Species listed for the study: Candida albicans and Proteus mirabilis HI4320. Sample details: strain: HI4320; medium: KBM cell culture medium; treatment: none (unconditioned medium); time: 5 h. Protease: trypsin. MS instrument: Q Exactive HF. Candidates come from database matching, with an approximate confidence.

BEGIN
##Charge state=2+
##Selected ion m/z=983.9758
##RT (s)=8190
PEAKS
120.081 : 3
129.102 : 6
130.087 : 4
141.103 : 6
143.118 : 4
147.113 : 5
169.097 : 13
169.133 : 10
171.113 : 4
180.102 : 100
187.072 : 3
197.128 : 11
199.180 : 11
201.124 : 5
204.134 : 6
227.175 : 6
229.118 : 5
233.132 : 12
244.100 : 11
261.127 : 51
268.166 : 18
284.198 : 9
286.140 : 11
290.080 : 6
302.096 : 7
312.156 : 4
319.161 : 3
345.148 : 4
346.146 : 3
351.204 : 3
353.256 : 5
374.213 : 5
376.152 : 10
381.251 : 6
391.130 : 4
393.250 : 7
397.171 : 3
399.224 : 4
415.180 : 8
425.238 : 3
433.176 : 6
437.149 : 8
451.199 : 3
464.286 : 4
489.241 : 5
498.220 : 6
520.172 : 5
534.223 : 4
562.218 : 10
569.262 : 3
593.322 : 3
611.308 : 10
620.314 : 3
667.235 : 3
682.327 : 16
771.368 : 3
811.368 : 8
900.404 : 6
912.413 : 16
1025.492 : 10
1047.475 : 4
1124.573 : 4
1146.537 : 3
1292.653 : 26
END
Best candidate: IM(ox)LDGEPAVITEC(cam)EFVK (0.99)
Modifications: oxidation on M2 and carbamidomethylation on C13; Chemical formula: C86H139N19O29S2; Monoisotopic mass: 1965.9428 Da; Mass error: -2.9 ppm; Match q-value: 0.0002; Source protein: Elongation factor P (efp, B4EXC9); Position in protein: 15-31; Protein's organism: Proteus mirabilis; Observed mass: 1965.937 Da; Residues the ladder does not order: I1-M2, G5-E6, P7-A8, C13-E14, F15-V16
Peak identities:
ion	m/z
imm. F	120.081
y1-H2O	129.102
y1-NH3	130.087
y1	147.113
b2-CH4SO	197.128
a2	233.132
b2	261.127
internal PAV	268.166
internal AVI	284.198
internal LDG	286.140
internal DGE	302.096
b3	374.213
internal M(ox)LD	376.152
internal PAVI	381.251
internal TEC(cam)	391.130
y3	393.250
internal LDGE	415.180
b4-CH4SO	425.238
internal M(ox)LDG	433.176
internal C(cam)EF	437.149
b4	489.241
internal TEC(cam)E	520.172
b6-CH4SO	611.308
y5	682.327
y6	811.368
y7	912.413
y8	1025.492
y9	1124.573
y11	1292.653